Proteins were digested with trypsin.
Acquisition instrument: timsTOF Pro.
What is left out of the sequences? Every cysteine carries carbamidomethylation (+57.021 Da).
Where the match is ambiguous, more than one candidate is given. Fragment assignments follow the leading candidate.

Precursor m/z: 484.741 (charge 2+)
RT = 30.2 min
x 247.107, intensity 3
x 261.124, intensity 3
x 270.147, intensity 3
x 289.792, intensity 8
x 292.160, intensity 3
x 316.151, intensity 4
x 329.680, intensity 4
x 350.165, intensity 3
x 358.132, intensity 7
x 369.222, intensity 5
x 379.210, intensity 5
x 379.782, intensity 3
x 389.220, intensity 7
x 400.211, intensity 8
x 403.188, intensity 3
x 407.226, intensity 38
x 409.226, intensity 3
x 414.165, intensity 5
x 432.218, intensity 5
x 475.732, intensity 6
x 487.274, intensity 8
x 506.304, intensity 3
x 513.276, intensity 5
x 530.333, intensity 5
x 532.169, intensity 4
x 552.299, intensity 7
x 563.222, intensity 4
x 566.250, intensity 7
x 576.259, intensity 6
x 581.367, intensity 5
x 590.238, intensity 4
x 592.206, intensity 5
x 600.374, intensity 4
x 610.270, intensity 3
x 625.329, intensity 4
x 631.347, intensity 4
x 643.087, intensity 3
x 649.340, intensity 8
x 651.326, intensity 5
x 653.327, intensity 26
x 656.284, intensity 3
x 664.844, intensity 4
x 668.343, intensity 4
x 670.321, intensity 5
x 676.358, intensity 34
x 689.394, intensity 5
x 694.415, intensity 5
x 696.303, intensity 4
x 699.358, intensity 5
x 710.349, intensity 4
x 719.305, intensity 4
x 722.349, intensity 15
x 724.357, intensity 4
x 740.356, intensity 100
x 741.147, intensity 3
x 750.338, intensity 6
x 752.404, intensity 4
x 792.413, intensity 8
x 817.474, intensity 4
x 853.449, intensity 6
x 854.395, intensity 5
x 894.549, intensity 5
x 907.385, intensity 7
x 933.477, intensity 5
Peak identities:
b3+ 316.151
y3-H2O+ 389.220
y3+ 407.226
p-H2O++ 475.732
y4+ 506.304
y5+ 653.327
y6-H2O+ 722.349
y6+ 740.356
y7+ 853.449
What it could be: {"DISM(+15.99)VPYK": 0.99}
Molecular formula: C43H69N9O14S
Theoretical neutral mass: 967.4685 Da
Backbone bonds with an ion: 5 of 7
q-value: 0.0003
Measured neutral mass: 967.467 Da
Residues whose order the peaks leave open: P6-K8